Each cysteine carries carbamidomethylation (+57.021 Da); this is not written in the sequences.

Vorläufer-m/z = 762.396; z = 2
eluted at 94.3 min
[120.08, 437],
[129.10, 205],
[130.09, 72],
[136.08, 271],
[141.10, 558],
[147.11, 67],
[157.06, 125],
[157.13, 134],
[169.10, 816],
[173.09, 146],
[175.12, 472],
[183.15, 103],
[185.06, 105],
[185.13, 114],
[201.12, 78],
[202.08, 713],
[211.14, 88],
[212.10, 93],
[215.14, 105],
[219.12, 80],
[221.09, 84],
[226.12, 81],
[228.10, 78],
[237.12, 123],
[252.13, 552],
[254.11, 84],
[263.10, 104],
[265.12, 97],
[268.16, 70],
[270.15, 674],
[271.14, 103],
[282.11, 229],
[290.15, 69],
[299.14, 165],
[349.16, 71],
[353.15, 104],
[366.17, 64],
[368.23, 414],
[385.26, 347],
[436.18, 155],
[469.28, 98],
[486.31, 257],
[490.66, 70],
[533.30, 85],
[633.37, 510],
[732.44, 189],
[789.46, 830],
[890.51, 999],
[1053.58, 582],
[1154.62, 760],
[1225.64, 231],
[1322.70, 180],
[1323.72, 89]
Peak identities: 175.12 y1; 385.26 y3; 486.31 y4; 633.37 y5; 732.44 y6; 789.46 y7; 890.51 y8; 1053.58 y9; 1154.62 y10; 1225.64 y11; 1322.70 y12; 202.08 b2; 299.14 b3; 368.23 y3-NH3; 469.28 y4-NH3; 185.06 b2-NH3; 282.11 b3-NH3; 353.15 b4-NH3; 271.14 a3; 141.10 PA-CO internal; 169.10 PA internal; 173.09 AT internal; 183.15 PI-CO internal; 211.14 PI internal; 212.10 NP internal; 237.12 TY-CO internal; 252.13 PAT-H2O internal; 265.12 TY internal; 270.15 PAT internal; 120.08 imm(F); 136.08 imm(Y)
Likeliest peptide: SNPATYTGVFTPIR
Match confidence: 0.99
Theoretical neutral mass: 1522.7780 Da | Matched intensity: 84% | Backbone bonds with an ion: 11 of 13 | Neutral mass: 1522.777 Da

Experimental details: The study's record names Candida albicans and Proteus mirabilis HI4320. Experimental condition: strain: HI4320; medium: KBM cell culture medium; treatment: none (unconditioned medium); time: 5 h. The protease here was trypsin. Instrument: Q Exactive HF.